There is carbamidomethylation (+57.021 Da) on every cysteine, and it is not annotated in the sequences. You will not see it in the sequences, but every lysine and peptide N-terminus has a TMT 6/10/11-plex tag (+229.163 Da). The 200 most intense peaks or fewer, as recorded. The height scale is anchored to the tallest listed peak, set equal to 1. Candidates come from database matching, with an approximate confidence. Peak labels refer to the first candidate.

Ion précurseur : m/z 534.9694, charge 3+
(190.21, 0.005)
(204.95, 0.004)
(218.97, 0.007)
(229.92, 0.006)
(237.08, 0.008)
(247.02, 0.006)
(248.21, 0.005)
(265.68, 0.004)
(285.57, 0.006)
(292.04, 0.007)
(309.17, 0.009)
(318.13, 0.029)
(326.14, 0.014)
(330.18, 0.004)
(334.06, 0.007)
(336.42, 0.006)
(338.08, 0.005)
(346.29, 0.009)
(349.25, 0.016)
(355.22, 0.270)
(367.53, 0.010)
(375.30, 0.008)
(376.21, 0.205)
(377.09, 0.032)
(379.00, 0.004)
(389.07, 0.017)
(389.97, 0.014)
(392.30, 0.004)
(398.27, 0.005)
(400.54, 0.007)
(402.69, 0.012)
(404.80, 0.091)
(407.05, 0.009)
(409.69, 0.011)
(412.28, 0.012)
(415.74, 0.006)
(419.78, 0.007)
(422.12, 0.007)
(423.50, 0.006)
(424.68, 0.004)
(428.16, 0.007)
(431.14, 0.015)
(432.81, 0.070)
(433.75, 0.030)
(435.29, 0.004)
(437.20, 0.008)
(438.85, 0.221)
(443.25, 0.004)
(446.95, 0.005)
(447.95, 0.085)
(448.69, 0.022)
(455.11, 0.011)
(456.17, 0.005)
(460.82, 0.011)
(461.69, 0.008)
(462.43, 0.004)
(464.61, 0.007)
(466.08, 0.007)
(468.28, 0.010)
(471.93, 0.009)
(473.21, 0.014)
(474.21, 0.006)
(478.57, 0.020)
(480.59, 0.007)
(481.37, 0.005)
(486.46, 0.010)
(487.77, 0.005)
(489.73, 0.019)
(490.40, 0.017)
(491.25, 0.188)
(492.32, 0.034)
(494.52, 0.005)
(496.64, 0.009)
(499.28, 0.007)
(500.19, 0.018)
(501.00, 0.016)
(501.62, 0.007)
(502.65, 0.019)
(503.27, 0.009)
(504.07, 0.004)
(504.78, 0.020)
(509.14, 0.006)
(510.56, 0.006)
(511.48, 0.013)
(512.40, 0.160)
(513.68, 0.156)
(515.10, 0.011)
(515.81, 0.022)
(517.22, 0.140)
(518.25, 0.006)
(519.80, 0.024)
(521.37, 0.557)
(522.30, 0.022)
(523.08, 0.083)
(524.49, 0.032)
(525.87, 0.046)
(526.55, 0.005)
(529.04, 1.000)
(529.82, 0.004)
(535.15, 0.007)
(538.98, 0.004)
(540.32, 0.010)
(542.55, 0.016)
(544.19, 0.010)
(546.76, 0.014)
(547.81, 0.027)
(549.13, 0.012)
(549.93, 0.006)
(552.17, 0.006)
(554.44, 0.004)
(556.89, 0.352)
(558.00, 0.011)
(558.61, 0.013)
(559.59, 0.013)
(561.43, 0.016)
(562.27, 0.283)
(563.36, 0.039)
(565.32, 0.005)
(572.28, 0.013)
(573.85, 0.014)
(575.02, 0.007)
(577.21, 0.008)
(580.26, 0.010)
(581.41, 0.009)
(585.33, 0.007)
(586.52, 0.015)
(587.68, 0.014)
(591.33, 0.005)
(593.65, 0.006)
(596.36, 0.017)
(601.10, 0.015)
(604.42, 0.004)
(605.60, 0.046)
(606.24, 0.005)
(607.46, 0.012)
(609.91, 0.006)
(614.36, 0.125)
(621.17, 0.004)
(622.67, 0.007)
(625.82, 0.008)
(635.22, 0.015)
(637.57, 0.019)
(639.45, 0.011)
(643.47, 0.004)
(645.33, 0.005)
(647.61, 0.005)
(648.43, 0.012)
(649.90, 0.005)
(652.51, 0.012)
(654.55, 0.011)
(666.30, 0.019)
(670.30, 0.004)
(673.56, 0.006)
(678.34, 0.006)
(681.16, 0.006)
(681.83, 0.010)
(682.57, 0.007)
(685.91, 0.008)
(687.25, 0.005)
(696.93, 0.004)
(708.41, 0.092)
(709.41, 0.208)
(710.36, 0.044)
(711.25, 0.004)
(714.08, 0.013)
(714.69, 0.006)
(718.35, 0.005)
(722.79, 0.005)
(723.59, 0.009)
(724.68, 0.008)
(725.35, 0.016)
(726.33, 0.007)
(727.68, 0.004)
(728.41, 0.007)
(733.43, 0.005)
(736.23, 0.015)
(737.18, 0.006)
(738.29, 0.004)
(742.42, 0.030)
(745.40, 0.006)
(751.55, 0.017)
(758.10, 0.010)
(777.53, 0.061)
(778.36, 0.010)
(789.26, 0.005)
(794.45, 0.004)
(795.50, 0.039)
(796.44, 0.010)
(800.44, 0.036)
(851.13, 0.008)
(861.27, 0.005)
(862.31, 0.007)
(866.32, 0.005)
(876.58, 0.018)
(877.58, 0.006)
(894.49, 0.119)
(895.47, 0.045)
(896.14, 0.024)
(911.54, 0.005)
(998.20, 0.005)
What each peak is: y1 376.21, y2 491.25, y3 562.27, y4 709.41, y5^2 404.80, y6^2 448.69, b4 708.41, b5 795.50, b6 894.49, b6^2 447.95, b7^2 521.37, b8^2 556.89, b6-H2O^2 438.85, b7-H2O^2 512.40, b8-H2O^2 547.81, precursor-H2O^3 529.04, y2+i 492.32, y3+i 563.36, y4+i 710.36, b5+i 796.44
Interpretation: FLFASVM(+15.99)ADK
Match confidence: almost certain, 99%
Chemical formula: C69[13C]8H121N13[15N]2O19S
Error: -1.8 ppm
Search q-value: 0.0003
Protein match: Sortilin (SORT1, Q99523)
Position in protein: 312-321
Neutral mass: 1601.886 Da

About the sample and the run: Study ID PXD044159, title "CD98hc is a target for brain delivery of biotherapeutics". The origin of the sample is Homo sapiens. Digested with trypsin. Spectra were recorded on Orbitrap Fusion using CID fragmentation. Fragment masses are of low resolution, good to about 0.5 m/z.